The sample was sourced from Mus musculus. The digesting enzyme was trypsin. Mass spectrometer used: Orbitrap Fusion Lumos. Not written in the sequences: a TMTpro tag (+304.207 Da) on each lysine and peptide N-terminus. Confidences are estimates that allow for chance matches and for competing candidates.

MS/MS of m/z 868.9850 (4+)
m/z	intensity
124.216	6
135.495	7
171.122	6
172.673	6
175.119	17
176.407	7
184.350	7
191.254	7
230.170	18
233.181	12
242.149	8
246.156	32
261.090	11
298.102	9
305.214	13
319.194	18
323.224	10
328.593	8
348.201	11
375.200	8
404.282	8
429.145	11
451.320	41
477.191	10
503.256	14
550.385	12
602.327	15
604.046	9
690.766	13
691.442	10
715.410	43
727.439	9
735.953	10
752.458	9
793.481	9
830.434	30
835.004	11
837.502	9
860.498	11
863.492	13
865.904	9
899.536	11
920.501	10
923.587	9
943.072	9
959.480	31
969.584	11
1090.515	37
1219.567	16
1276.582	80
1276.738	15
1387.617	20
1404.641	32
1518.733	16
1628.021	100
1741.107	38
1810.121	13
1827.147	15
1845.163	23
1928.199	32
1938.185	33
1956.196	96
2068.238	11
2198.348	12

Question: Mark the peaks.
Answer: y1 +R at 175.119; y2 +A at 246.156; y3 +E at 375.200; y4 +Q at 503.256; y5 +V at 602.327; y6 +I at 715.410; y7 +D at 830.434; y8 +E at 959.480; y9 +M at 1090.515; y10 +E at 1219.567; y11 +G at 1276.582; y12 +Q at 1404.641; b6 at 1628.021; b7 +I at 1741.107; b9 +SQ at 1956.196; y12-NH3 at 1387.617; b8-H2O at 1810.121; b9-H2O at 1938.185; a9 at 1928.199; int QI at 242.149; int EM at 261.090; cleaved tag at 305.214

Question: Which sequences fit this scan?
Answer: {"KKLETDISQIQGEMEDIVQEAR": "99%"}